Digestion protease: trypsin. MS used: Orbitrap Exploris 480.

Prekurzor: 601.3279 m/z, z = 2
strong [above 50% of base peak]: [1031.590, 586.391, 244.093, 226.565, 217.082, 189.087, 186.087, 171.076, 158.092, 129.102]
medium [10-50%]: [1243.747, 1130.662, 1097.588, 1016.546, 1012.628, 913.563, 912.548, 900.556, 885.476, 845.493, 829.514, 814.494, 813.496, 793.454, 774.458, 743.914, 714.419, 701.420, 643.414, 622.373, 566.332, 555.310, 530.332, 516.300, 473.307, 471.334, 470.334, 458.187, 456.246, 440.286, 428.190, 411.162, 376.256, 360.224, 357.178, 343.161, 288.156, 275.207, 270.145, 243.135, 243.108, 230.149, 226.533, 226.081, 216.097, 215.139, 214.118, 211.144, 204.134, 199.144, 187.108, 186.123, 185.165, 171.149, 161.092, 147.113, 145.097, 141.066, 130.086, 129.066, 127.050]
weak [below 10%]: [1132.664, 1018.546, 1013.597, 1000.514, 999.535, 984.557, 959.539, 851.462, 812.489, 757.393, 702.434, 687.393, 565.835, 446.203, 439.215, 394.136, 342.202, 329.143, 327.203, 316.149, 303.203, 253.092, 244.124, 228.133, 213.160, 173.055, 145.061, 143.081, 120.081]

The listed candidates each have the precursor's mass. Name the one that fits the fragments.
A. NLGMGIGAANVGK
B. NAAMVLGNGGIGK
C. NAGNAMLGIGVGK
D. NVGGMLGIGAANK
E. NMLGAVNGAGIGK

Answer: C
Series b and y, matched ions: 4 for A, 5 for B, 14 for C, 2 for D and 2 for E.

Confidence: 90%
Fragment assignments: 129.102 is y1-H2O+ | 130.086 is y1-NH3+ | 147.113 is y1+ | 158.092 is a2+ | 186.087 is b2+ | 186.123 is y2-H2O+ | 187.108 is y2-NH3+ | 204.134 is y2+ | 214.118 is int. GVG | 226.081 is b3-NH3+ | 228.133 is int. GIG | 243.108 is b3+ | 303.203 is y3+ | 327.203 is int. GIGV | 360.224 is y4+ | 411.162 is b5-NH3+ | 428.190 is b5+ | 473.307 is y5+ | 530.332 is y6+ | 643.414 is y7+ | 774.458 is y8+ | 845.493 is y9+ | 959.539 is y10+ | 999.535 is y11-NH3+ | 1016.546 is y11+